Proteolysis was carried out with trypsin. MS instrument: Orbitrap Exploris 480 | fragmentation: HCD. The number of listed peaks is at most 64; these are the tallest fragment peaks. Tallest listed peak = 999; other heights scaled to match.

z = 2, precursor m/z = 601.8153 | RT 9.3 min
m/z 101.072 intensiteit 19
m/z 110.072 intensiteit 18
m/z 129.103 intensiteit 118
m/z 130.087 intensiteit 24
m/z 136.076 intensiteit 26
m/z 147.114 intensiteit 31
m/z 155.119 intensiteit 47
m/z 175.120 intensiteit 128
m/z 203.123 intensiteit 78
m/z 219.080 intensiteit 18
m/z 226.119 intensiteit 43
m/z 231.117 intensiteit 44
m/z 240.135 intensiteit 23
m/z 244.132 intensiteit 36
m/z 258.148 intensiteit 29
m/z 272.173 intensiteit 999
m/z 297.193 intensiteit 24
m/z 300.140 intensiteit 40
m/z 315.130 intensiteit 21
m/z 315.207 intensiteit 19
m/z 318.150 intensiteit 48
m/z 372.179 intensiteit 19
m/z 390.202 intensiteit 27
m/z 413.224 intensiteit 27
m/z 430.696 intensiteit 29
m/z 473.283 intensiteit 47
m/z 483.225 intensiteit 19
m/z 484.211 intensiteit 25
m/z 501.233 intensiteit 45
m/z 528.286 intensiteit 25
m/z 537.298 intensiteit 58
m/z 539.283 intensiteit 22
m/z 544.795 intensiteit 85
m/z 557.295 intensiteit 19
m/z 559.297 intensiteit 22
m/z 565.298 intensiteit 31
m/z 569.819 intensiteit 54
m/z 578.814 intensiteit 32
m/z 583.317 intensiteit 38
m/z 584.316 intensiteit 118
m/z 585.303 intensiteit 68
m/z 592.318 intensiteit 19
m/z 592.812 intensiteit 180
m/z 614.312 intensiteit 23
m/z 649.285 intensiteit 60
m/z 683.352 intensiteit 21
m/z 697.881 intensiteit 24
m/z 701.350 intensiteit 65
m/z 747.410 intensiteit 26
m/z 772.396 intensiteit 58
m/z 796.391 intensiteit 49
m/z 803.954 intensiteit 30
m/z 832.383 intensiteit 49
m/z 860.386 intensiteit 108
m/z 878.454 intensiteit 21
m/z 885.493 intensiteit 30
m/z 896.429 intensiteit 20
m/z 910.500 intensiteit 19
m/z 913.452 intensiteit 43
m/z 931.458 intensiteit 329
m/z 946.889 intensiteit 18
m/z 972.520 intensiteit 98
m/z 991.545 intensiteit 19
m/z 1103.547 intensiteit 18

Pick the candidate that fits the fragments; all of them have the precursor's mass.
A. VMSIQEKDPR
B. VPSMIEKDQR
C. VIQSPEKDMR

Choose A, VMSIQEKDPR. Matches (b and y ions) = 10 for A, 3 for B and 2 for C.

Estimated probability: 0.99
Ions assigned:
101.072 → imm Q
175.120 → y1
203.123 → a2
219.080 → int MS
231.117 → b2
240.135 → int EK-18
244.132 → int KD
258.148 → int EK
272.173 → y2
300.140 → b3-18
318.150 → b3
413.224 → b4-18
501.233 → int QEKD
559.297 → b5
592.812 → precursor-18^2
772.396 → y6
885.493 → y7
913.452 → b8-18
931.458 → b8
972.520 → y8
1103.547 → y9